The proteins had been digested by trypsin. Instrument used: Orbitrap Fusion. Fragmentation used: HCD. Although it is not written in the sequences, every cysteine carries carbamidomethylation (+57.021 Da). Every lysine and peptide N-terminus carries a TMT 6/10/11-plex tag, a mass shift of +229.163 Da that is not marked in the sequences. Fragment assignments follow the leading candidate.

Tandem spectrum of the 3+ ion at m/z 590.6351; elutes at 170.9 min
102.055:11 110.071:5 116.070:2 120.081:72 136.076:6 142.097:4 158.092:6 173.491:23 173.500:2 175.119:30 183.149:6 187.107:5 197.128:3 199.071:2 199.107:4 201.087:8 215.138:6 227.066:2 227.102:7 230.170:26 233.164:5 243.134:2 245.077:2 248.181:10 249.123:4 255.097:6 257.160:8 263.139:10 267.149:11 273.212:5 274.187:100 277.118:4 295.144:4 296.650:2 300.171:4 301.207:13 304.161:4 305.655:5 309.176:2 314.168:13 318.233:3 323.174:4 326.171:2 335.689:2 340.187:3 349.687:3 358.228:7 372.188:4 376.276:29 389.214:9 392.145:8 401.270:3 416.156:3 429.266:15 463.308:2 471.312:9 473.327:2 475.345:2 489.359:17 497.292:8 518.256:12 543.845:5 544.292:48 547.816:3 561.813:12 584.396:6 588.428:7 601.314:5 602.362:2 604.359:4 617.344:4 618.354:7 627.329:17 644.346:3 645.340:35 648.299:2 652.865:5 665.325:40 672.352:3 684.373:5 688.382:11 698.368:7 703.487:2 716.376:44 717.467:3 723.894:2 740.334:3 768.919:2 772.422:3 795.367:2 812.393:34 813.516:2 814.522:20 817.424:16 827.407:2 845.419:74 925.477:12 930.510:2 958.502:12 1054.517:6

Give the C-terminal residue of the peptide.
Arginine, i.e. R.

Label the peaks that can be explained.
175.119: y1, 274.187: y2, 389.214: y3, 518.256: y4, 665.325: y5, 812.393: y6, 925.477: y7, 1054.517: y8, 301.207: b1, 429.266: b2, 544.292: b3, 645.340: b4, 716.376: b5, 845.419: b6, 958.502: b7, 158.092: y1-NH3, 257.160: y2-NH3, 372.188: y3-NH3, 648.299: y5-NH3, 795.367: y6-NH3, 627.329: b4-H2O, 698.368: b5-H2O, 827.407: b6-H2O, 273.212: a1, 401.270: a2, 617.344: a4, 688.382: a5, 817.424: a6, 930.510: a7, 201.087: internal AE, 215.138: internal EL-CO, 227.066: internal ED-H2O, 243.134: internal EL, 245.077: internal ED, 249.123: internal FE-CO, 267.149: internal FF-CO, 277.118: internal FE, 295.144: internal FF, 314.168: internal AEL, 392.145: internal FED, 102.055: imm. E, 120.081: imm. F, 230.170: whole tag

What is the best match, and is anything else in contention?
1. AQDTAELFFEDVR [firm]

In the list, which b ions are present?
b1, b2, b3, b4, b5, b6 and b7.

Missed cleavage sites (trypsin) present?
No missed sites.

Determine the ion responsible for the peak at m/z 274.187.
m/z 274.187 = y2; the last 2 residues (VR), charge 1+.

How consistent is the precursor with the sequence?
Computed m/z 590.6351, giving 0.0 ppm error.